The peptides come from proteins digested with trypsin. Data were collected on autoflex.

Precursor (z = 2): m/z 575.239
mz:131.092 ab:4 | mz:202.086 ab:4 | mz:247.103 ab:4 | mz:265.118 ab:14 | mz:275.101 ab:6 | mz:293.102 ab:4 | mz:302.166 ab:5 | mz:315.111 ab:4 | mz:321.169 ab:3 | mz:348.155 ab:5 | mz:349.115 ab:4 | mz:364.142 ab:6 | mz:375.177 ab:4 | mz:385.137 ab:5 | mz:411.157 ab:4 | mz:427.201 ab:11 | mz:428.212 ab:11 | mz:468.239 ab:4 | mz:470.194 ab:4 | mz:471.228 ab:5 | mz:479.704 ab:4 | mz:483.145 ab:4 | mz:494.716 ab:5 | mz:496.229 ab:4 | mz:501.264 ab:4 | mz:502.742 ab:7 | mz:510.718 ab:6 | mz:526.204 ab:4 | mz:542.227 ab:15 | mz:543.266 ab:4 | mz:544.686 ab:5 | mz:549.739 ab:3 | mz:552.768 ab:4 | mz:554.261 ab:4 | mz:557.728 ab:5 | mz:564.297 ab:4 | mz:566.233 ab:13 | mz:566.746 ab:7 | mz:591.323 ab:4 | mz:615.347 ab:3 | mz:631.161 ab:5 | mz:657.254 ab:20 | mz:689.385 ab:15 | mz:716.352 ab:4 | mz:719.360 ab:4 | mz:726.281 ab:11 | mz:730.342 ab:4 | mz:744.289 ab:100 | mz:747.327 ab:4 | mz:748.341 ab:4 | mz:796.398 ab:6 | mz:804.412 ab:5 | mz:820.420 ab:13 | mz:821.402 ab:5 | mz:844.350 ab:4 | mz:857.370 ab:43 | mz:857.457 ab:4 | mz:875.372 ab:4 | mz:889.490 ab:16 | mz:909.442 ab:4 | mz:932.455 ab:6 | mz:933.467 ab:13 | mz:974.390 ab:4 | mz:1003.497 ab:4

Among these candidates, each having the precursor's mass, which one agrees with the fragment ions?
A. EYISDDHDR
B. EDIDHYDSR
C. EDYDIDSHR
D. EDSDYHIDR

A, peptide EYISDDHDR. How many b and y ions match? 6 for A, 1 for B, 1 for C and 1 for D.

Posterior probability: 99%
Peak annotations:
ion	m/z
a2	265.12
b2-18	275.10
y3	427.20
int. DDHD	483.15
y8^2+	510.72
y4	542.23
precursor-18^2+	566.23
y5	657.25
y6-18	726.28
y6	744.29
y7	857.37